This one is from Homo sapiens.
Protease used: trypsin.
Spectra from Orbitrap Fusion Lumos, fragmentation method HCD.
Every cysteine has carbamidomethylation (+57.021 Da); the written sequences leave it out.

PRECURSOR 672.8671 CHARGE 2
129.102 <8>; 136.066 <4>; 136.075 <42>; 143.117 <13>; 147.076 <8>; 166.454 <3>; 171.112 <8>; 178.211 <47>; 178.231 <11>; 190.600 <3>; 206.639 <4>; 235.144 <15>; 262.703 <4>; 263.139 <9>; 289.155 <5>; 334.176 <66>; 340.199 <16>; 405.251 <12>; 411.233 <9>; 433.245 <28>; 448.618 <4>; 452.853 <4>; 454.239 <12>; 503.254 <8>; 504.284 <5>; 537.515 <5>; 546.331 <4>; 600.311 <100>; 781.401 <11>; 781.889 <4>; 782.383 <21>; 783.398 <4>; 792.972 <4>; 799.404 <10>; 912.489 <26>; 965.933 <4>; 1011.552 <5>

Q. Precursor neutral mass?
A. 1343.720 Da, calculated as (m/z − 1.00728) × 2.

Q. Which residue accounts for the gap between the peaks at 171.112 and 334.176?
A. For a gap of 163.064, the match is tyrosine (Y), with residue mass 163.063.

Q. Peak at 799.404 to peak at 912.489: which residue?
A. Peak-to-peak difference 113.085; matches leucine or isoleucine (L/I), residue mass 113.084.

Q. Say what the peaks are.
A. 600.311 -> y5; 334.176 -> b3; 136.075 -> immonium Y; 433.245 -> b4; 912.489 -> y8; 782.383 -> y7-NH3; 340.199 -> internal PK(+114.04); 235.144 -> internal YV-CO; 143.117 -> a2; 454.239 -> internal PK(+114.04)GG; 405.251 -> a4; 799.404 -> y7; 263.139 -> internal YV; 411.233 -> internal APK(+114.04); 503.254 -> y4; 147.076 -> y1; 171.112 -> b2; 1011.552 -> y9; 504.284 -> internal YVIQ; 546.331 -> b5

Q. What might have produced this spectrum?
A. GIYVIQAPK(+114.04)GGQ
Match confidence: almost certain

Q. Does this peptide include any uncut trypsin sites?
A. No site was missed.

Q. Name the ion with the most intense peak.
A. m/z 600.311 corresponds to y5, i.e. the last 5 residues (PKGGQ), charge 1+.